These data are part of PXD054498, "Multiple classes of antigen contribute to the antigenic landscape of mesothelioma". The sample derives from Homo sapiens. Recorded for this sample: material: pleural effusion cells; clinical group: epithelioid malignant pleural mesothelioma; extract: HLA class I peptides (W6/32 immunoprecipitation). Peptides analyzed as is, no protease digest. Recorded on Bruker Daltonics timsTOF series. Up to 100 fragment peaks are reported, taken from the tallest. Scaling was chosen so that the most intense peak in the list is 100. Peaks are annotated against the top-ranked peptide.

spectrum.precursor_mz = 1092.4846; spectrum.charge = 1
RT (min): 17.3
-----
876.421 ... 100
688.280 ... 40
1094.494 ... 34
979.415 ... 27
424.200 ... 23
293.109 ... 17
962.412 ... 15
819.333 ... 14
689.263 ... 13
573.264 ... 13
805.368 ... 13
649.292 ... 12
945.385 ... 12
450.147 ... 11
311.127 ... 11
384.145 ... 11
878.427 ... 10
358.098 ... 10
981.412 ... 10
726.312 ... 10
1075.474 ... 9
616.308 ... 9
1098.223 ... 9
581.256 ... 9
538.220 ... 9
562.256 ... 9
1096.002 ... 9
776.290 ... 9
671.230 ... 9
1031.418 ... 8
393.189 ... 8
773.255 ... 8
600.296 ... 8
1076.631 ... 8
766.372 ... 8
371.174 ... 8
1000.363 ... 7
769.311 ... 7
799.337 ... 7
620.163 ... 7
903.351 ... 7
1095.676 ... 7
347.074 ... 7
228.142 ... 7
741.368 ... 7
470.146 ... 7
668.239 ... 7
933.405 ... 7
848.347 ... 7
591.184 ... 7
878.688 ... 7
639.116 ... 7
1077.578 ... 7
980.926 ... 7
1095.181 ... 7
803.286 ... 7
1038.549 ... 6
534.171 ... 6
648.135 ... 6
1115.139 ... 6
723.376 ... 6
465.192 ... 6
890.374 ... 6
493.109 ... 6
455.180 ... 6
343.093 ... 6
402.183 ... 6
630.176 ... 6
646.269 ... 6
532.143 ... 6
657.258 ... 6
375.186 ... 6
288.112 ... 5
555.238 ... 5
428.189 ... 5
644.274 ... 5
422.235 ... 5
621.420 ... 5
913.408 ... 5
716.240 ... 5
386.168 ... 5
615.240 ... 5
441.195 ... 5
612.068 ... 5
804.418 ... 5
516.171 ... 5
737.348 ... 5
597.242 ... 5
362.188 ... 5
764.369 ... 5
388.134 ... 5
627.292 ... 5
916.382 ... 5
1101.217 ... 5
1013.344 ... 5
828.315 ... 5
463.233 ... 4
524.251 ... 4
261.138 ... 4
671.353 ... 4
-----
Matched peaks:
ion	m/z
y6	649.29
y7 +R	805.37
y8 +A	876.42
b3 +SEA	288.11
b5 +RE	573.26
b6 +D	688.28
b7 +M	819.33
b8 +A	890.37
b5-18	555.24
prec-17	1075.47
Sequences that fit:
#1 SEAREDMAAL (confidence 0.99)
Molecular formula: C43H73N13O18S | Calculated monoisotopic mass: 1091.4917 Da | Matched intensity: 24% | Observed mass: 1091.477 Da | Order not shown by the fragments: S1-E2, A9-L10